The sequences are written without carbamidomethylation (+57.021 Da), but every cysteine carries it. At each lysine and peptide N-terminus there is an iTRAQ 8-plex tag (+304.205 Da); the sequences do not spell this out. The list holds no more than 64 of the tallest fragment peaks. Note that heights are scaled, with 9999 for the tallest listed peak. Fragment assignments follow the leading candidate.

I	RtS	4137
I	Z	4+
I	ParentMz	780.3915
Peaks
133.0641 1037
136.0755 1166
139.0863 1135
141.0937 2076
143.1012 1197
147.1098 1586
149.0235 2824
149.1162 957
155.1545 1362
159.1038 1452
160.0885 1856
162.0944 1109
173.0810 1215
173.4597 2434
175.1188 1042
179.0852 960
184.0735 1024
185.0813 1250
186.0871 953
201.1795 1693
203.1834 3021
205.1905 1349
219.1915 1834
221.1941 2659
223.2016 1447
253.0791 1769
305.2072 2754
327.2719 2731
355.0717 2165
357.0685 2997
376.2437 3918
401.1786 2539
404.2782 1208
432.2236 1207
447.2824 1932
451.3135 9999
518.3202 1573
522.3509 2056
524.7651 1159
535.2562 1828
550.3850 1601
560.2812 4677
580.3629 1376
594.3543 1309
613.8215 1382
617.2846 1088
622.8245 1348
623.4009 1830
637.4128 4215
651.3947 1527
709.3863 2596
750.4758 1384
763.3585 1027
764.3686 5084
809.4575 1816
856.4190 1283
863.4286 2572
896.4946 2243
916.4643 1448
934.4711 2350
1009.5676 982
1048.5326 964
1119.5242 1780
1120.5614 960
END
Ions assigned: 376.2437 [b1+]; 451.3135 [y1+]; 522.3509 [y2+]; 623.4009 [y3+]; 764.3686 [b5+]; 809.4575 [y5+]; 863.4286 [b6+]; 896.4946 [y6+]; 916.4643 [b7-H2O+]; 934.4711 [b7+]; 1009.5676 [y7+]; 1048.5326 [b8+]
Best candidate: AEGSDVANAVLDGADCIM[+15.9949]LSGETAK
How sure: highly likely
Mods: oxidation on M18
Elemental formula: C115[13C]14H216N34[15N]2O48S2
Matched intensity: 28%
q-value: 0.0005
Stretches of unproven order: E2-D5, A9-M18, G21-E22

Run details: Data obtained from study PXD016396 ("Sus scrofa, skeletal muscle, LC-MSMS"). Species sampled: Sus scrofa domesticus. Muscle lysed in SDS/urea buffer with PMSF, reduced with TCEP, alkylated with iodoacetamide, trypsin digested, iTRAQ 8-plex labelled, pooled and fractionated; nano-LC-MS/MS on an Orbitrap instrument. Sample details: run type: fraction series; strain: Duroc x Landrace x Large White crossbred; material: longissimus dorsi skeletal muscle; multiplexed diets: control (1.31% lysine), lysine deficiency (0.83% lysine), lysine rescue, pooled reference; fraction: 10. Cleaved with trypsin. Fragmentation by HCD; spectra measured on Orbitrap Fusion.